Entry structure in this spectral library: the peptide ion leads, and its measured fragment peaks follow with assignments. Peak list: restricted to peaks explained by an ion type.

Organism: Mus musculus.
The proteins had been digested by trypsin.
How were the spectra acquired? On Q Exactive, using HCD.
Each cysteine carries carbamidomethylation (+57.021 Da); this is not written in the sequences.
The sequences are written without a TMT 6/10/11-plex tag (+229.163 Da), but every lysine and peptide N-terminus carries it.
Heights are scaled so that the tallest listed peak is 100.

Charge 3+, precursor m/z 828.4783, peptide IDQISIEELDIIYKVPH
102.056 8 E immonium
110.072 39 H immonium
136.076 17 Y immonium
156.077 46 y1
230.171 100 cleaved tag
235.119 61 y2-H2O
253.130 31 y2
315.260 10 a1
343.256 16 b1
458.282 28 b2
586.341 33 b3
620.398 11 internal-YKV
634.415 18 internal-IYK
699.424 25 b4
709.455 8 y4
733.482 6 internal-IYKV
747.496 6 internal-IIYK
768.446 22 b5-H2O
786.457 23 b5
872.516 8 y5
881.533 11 b6-H2O
899.540 14 b6
1028.583 11 b7
1157.625 7 b8
1385.737 9 b10
How sure: 99%